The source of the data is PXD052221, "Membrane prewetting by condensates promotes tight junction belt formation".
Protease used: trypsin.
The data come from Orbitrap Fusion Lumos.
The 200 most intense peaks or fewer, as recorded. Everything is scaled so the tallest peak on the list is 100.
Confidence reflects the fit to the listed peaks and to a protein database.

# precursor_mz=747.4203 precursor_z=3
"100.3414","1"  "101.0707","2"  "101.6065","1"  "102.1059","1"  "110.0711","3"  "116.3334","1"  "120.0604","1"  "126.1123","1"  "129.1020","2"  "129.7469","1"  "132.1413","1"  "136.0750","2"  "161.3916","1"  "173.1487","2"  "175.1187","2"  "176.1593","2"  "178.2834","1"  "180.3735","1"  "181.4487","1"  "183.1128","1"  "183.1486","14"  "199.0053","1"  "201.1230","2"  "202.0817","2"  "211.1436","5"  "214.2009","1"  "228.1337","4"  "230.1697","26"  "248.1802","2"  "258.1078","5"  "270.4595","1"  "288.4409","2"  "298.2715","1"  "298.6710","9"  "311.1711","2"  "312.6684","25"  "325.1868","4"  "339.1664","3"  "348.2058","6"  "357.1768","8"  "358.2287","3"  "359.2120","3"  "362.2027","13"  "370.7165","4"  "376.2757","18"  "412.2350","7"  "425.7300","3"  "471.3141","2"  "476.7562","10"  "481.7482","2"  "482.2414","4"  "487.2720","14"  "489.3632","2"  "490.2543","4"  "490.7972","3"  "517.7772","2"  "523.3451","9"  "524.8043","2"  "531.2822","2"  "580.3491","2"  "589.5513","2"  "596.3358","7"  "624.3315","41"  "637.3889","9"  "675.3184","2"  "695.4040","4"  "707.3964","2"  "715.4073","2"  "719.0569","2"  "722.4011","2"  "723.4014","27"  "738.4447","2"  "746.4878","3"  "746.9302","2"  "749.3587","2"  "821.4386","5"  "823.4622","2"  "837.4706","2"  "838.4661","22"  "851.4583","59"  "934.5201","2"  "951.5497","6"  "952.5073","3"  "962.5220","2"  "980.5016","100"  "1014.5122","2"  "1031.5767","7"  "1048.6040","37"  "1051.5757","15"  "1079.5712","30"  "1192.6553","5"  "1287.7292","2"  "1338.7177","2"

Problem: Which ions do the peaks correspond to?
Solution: 101.0707 immonium Q; 110.0711 immonium H; 183.1486 internal-IP-CO; 202.0817 internal-NS; 211.1436 internal-IP; 228.1337 internal-VQ; 230.1697 whole tag; 258.1078 internal-QE; 312.6684 b3++; 325.1868 internal-PIN; 339.1664 internal-VQE-H2O; 357.1768 internal-VQE; 359.2120 b1; 362.2027 b4++; 376.2757 y1; 481.7482 b6-H2O++; 482.2414 b6-NH3++; 487.2720 b2; 523.3451 y2; 524.8043 y7++; 531.2822 b7-H2O++; 596.3358 a3; 624.3315 b3; 637.3889 y3; 695.4040 y10++; 707.3964 y4-NH3; 723.4014 b4; 821.4386 y5-NH3; 823.4622 a5; 838.4661 y5; 851.4583 b5; 934.5201 y6-NH3; 951.5497 y6; 952.5073 a6; 980.5016 b6; 1031.5767 y7-NH3; 1048.6040 y7; 1051.5757 a7; 1079.5712 b7; 1192.6553 b8

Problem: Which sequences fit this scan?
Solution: [+229.1629]-EQHVQEVIPINSNFK[+229.1629] (99%)

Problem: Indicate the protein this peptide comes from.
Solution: Inositol polyphosphate 5-phosphatase OCRL (OCRL, A0A8C0TBL0), residues 49 to 63.